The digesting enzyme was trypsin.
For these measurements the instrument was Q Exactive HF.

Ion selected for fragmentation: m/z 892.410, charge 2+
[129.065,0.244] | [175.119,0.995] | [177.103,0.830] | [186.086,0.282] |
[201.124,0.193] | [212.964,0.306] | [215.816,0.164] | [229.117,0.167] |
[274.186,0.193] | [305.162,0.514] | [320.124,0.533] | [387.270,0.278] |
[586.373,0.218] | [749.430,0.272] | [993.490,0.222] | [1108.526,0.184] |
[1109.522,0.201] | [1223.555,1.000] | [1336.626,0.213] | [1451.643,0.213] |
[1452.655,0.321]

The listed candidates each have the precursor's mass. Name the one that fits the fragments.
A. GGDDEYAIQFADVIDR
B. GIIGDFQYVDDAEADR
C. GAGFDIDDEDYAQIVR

C
Matched b and y ions per candidate: 1 for A, 4 for B and 12 for C.

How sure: 0.99
Assignments: 129.07 b2 | 175.12 y1 | 186.09 b3 | 201.12 int(DI-CO) | 229.12 int(DI) | 274.19 y2 | 320.12 int(GFD) | 387.27 y3 | 586.37 y5 | 749.43 y6 | 993.49 y8 | 1108.53 y9 | 1109.52 y9 isotope | 1223.56 y10 | 1336.63 y11 | 1451.64 y12 | 1452.66 y12 isotope